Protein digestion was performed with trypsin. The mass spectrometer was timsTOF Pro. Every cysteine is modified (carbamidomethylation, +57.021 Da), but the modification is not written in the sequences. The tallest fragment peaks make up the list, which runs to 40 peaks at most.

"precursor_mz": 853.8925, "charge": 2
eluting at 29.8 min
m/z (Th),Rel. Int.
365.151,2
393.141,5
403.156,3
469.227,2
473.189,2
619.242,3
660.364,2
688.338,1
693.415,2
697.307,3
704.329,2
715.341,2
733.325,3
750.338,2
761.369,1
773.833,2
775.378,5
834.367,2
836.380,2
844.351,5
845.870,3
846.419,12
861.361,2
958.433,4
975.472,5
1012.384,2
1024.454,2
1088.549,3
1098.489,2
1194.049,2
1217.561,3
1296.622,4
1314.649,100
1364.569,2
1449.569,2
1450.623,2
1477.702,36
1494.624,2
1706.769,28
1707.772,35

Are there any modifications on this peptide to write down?
Modifications to report: none.

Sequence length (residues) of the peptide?
Residue count: 15.

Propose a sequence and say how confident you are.
1) DNYPELEADAEAEIK | 0.99

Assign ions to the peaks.
a3 365.151, b3 393.141, internal PELE 469.227, b5 619.242, y6 660.364, y7 775.378, b7-NH3 844.351, y8 846.419, b7 861.361, y9-NH3 958.433, y9 975.472, y10 1088.549, y12-H2O 1296.622, y12 1314.649, y13 1477.702, p 1706.769, p isotope 1707.772

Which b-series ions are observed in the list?
b3, b5 and b7.

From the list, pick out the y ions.
y6, y7, y8, y9, y10, y12 and y13.